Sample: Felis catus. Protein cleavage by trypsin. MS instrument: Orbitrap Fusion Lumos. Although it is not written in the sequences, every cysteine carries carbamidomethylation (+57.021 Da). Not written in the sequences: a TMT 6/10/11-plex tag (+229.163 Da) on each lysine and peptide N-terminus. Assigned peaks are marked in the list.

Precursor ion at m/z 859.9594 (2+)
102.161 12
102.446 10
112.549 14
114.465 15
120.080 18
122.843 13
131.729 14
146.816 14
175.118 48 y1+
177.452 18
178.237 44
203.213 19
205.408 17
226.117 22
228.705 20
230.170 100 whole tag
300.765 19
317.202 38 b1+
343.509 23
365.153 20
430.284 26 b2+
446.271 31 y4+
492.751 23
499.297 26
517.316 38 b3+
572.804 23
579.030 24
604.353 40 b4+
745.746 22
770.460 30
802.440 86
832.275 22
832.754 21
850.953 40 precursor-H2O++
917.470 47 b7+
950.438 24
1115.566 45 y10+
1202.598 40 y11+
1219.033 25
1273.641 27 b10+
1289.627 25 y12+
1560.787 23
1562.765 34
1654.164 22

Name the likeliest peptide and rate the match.
SLSSPTDNLELSAR
Confidence: near certain, 99%
Not ruled out: none

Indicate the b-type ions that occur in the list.
b1, b2, b3, b4, b7 and b10.